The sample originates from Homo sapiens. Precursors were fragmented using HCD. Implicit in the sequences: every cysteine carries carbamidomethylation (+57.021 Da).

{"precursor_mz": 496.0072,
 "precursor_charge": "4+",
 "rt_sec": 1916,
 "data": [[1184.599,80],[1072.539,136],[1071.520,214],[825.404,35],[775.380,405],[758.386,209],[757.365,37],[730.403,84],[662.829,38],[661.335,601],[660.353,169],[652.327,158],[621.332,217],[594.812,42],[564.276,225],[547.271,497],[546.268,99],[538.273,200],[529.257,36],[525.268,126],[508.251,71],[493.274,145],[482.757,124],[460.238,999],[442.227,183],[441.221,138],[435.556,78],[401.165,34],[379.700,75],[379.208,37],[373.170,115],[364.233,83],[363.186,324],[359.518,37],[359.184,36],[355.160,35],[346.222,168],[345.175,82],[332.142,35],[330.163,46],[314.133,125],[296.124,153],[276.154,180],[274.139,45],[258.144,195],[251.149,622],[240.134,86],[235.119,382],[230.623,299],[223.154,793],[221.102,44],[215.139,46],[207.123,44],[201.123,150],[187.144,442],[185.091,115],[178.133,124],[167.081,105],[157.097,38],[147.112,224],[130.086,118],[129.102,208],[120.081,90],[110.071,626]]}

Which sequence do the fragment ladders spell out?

The precursor appears at m/z 496.0072 with charge 4+; its neutral mass is 1980.000 Da.

y series (read from the C-terminus; start 19.018, water plus a proton):
y1 147.112: +128.094 = K
y2 276.154: +129.042 = E
y3 363.186: +87.032 = S
y4 460.238: +97.052 = P
y5 547.271: +87.033 = S
y6 660.353: +113.082 = L/I
y7 775.380: +115.027 = D
How far from the last y ion to MH+? 1205.63 = a gap, not read here

Stepping through the b ions from the N-terminus, beginning from a proton (1.007):
b2 251.149: +250.142 = tentatively H + L/I, order unknown
b3 364.233: +113.084 = L/I
b4 493.274: +129.041 = E
b5 621.332: +128.058 = Q
b6 758.386: +137.054 = H

Across the two ladders, b 758.386 to the complement of y 775.380: 448.25 = a gap, not read here

These singly charged ions give only part of the sequence: <gap 250.142>LEQH<gap 448.25>DLSPSEK. L = Leu or Ile.

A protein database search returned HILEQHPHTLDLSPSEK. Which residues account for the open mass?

Gap 250.142 -> HI (250.143)
Gap 448.25 -> PHTL (448.243)
The whole peptide comes to 1980.006 Da, against 1980.000 measured.

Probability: 99%
What each peak is:
- y4, 460.238
- a2, 223.154
- imm H, 110.071
- b2, 251.149
- b11^2, 661.335
- y5, 547.271
- internal-TL-CO, 187.144
- y7, 775.380
- internal-HP, 235.119
- y3, 363.186
- y4^2, 230.623
- internal-PHTLD, 564.276
- y1, 147.112
- b5, 621.332
- b6, 758.386
- y1-H2O, 129.102
- b9-H2O^2, 538.273
- y2-H2O, 258.144
- y4-H2O, 442.227
- y2, 276.154
- y6, 660.353
- b3-H2O, 346.222
- b11-H2O^2, 652.327
- internal-PSE-H2O, 296.124
- internal-LS, 201.123
- b4, 493.274
- b11^3, 441.221
- internal-PSE, 314.133
- y1-NH3, 130.086
- internal-SP, 185.091
- internal-SP-H2O, 167.081
- b3, 364.233
- y3-H2O, 345.175
- b6^2, 379.700
- internal-LEQH, 508.251
- internal-TL, 215.139
- internal-TLD, 330.163
- y5^2, 274.139
- internal-HP-CO, 207.123
- b10-H2O^2, 594.812
- internal-SP-CO, 157.097
- y7-H2O, 757.365
- y5-H2O, 529.257
- internal-SPSE, 401.165